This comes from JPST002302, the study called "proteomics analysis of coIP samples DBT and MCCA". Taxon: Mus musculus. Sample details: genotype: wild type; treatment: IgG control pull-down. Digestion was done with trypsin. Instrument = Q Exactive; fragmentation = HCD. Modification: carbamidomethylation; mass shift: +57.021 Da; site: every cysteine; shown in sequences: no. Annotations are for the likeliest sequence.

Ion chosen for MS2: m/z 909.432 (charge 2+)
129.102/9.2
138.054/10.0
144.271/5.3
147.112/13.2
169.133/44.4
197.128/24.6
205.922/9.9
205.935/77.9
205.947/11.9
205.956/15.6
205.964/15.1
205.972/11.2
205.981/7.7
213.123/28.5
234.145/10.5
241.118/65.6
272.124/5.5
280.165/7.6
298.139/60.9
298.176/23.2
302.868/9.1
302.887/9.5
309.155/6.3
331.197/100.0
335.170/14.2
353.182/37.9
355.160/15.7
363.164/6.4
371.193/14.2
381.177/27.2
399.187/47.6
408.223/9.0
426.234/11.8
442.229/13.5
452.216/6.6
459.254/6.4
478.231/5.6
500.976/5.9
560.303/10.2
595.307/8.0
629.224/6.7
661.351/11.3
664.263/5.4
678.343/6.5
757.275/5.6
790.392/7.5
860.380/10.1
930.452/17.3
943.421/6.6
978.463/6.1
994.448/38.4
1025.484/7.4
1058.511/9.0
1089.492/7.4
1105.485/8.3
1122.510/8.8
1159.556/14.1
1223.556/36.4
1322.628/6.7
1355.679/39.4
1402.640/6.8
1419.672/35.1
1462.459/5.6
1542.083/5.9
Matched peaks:
147.112 → y1 +K
234.145 → y2 +S
331.197 → y3 +P
459.254 → y4 +Q
560.303 → y5 +T
661.351 → y6 +T
790.392 → y7 +E
994.448 → y9 +GM(ox)
1122.510 → y10 +Q
1223.556 → y11 +T
1322.628 → y12 +V
1419.672 → y13 +P
241.118 → b2 +(+26)-VD
298.139 → b3 +G
399.187 → b4 +T
595.307 → b6 +PV
129.102 → y1-18
442.229 → y4-17
930.452 → y9-64
1058.511 → y10-64
1105.485 → y10-17
1159.556 → y11-64
1355.679 → y13-64
1402.640 → y13-17
381.177 → b4-18
478.231 → b5-18
678.343 → b7-18
213.123 → a2
371.193 → a4
169.133 → internal-PV-28
197.128 → internal-PV
280.165 → internal-TPV-18
298.176 → internal-TPV
426.234 → internal-PVTQ
Interpretation: (+26)-VDGTPVTQGM(ox)ETTQPSK
How sure: 0.85
Lower-ranked matches: another sequence or form (0.15)
Calculated monoisotopic mass: 1816.8513 Da | Share of listed intensity explained: 69% | Precursor neutral mass: 1816.849 Da | Residues whose order the peaks leave open: V1-D2, G9-M10